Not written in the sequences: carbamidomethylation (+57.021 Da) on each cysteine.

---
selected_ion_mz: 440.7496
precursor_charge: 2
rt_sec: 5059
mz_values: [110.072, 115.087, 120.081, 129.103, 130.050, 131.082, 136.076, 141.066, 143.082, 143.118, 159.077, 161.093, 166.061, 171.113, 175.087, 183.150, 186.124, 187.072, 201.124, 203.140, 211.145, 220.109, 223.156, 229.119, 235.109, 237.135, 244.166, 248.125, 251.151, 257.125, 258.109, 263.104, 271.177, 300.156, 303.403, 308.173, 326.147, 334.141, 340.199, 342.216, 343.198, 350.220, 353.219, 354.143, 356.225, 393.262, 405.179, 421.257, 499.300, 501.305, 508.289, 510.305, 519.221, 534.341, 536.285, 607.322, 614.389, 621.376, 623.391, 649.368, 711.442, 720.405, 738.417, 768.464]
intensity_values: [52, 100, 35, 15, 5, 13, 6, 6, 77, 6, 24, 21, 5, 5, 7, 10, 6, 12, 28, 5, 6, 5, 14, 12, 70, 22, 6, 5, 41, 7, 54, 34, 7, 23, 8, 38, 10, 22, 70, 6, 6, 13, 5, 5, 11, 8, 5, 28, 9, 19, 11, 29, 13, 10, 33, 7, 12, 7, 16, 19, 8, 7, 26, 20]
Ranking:
  AADLAVHLA (98%)
Formula: C39H65N11O12
Calculated monoisotopic mass: 879.4814 Da
Error: +3.7 ppm
Explained intensity: 44%
Measured neutral mass: 879.485 Da
Peptide ends: one end was not made by the enzyme
Order not shown by the fragments: A5-V6, L8-A9
Matched peaks: 115.09 is a2, 143.08 is b2, 340.20 is y3, 258.11 is b3, 110.07 is Imm-H, 308.17 is int. AVH, 510.31 is y5, 421.26 is y4-H2O, 738.42 is y7, 300.16 is int. ADL, 623.39 is y6, 350.22 is int. VHL, 720.41 is y7-H2O, 203.14 is y2

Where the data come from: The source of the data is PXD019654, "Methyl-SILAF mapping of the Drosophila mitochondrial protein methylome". The biological material was derived from Drosophila melanogaster. The sample was digested using trypsin. Peptides were fragmented with HCD.